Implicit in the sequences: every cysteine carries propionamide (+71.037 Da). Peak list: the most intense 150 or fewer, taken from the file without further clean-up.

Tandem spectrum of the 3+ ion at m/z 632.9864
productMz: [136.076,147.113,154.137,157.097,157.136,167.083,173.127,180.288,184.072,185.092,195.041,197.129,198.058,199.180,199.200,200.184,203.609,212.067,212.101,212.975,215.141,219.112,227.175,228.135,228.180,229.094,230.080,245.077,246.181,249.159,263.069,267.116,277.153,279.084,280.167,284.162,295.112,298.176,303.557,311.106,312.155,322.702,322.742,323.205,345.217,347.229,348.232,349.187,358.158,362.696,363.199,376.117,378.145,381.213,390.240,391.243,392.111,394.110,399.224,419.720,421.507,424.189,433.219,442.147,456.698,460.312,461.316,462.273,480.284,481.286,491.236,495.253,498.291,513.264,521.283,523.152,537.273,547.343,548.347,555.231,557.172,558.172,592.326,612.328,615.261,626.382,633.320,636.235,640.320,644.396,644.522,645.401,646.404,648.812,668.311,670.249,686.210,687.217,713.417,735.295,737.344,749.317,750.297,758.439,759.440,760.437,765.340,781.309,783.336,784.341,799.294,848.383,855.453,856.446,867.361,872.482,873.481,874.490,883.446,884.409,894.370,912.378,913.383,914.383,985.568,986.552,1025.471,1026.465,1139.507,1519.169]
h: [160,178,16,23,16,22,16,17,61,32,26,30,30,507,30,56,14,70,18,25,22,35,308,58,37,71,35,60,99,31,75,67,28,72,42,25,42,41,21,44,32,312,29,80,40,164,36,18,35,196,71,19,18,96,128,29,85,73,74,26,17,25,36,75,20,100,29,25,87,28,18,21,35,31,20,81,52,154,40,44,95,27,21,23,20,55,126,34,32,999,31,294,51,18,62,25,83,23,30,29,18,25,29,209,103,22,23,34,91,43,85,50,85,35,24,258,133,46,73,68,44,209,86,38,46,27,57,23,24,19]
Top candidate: ILYM(ox)MDEINNPSLTVK [70%]; ILYMM(ox)DEINNPSLTVK [25%]
Precursor neutral mass: 1895.937 Da
Assigned peaks (first sequence):
mz,ion
147.11,y1
246.18,y2
347.23,y3
460.31,y4
547.34,y5
644.40,y6
322.70,y6^2
758.44,y7
872.48,y8
985.57,y9
227.18,b2
390.24,b3
537.27,b4
668.31,b5
783.34,b6
912.38,b7
1025.47,b8
1139.51,b9
626.38,y6-18
855.45,y8-17
848.38,b7-64
894.37,b7-18
199.18,a2
640.32,a5
157.10,PS-28 internal
167.08,PS-18 internal
185.09,PS internal
212.10,NP internal
228.14,IN internal
229.09,NN internal
245.08,DE internal
249.16,LY-28 internal
277.15,LY internal
279.08,M(ox)M internal
280.17,PSL-18 internal
298.18,PSL internal
311.11,YM(ox) internal
358.16,DEI internal
376.12,MDE internal
394.11,M(ox)MD internal
399.22,PSLT internal
424.19,LYM(ox) internal
442.15,YM(ox)M internal
498.29,PSLTV internal
523.15,M(ox)MDE internal
555.23,LYM(ox)M internal
557.17,YM(ox)MD internal
136.08,immonium Y
200.18,a2 13C
228.18,b2 13C
323.21,y6^2 13C
348.23,y3 13C
391.24,b3 13C
461.32,y4 13C
548.35,y5 13C
558.17,YM(ox)MD internal 13C
645.40,y6 13C
646.40,y6 13C2
759.44,y7 13C
760.44,y7 13C2
784.34,b6 13C
873.48,y8 13C
874.49,y8 13C2
913.38,b7 13C
914.38,b7 13C2

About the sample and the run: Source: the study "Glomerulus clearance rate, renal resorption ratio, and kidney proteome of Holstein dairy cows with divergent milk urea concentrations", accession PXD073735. The sample was prepared from Bos taurus. Conditions of this sample: strain: German Holstein; material: kidney cortex and medulla; medium: total mixed ration, 15% crude protein. enzyme=trypsin. The data come from Q Exactive HF.